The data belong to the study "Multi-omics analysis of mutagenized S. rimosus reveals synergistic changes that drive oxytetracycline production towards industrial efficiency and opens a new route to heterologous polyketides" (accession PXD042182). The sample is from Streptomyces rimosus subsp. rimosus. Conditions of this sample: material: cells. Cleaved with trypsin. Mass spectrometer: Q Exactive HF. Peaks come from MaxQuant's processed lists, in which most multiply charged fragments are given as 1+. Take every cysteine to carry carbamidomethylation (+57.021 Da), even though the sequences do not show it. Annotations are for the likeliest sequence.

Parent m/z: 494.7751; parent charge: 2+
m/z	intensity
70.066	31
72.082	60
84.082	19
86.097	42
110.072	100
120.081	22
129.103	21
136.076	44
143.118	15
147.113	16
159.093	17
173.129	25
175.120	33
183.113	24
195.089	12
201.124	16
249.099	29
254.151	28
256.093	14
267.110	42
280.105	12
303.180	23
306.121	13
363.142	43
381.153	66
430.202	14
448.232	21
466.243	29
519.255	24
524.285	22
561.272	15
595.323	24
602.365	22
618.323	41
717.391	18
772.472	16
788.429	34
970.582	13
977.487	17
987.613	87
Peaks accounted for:
  72.082 imm V
  173.129 a2
  175.120 y1
  183.113 b2-H2O
  201.124 b2
  254.151 b3-H2O
  303.180 y3
  519.255 y5
  618.323 y6
  717.391 y7
  788.429 y8
Interpretation: VTAVVTDAGR (very high)
Calculated mass: 987.5349 Da | Bond coverage: 6 of 9 | From protein: Zeta-carotene-forming phytoene desaturase (carA1, A0ABY3YSI9) | Position in protein: 263-272 | Organism: Streptomyces rimosus | Precursor neutral mass: 987.536 Da | Residues whose order the peaks leave open: V1-T2, T6-D7, A8-G9